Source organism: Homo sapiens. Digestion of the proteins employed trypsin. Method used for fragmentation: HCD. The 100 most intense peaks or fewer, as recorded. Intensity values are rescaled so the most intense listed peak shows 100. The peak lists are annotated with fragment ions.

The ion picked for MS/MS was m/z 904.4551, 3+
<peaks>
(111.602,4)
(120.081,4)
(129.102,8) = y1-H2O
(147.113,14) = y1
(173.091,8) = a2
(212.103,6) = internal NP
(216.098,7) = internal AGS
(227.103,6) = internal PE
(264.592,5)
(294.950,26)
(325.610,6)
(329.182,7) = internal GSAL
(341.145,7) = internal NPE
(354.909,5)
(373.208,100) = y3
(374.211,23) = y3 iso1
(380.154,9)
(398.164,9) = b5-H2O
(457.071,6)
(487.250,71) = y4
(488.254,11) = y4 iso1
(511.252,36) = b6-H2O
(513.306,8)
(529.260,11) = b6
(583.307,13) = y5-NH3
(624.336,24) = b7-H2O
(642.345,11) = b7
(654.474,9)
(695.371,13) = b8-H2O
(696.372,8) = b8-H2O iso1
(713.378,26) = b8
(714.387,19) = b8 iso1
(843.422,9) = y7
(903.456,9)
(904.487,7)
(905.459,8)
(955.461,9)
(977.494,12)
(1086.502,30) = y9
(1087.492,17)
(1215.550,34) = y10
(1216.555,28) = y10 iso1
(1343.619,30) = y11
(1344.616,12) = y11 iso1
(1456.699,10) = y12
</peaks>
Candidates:
1. EAGSALLALQQTALQEDQENINPEK as its M+1 isotope [0.90]
Molecular formula: C114H188N32O44
Calculated mass: 2709.3457 Da
Matched intensity: 80%
From protein: Cyclin-A2 (CCNA2, P20248)
Protein's organism: Homo sapiens
Precursor neutral mass: 2710.343 Da (M+1 peak)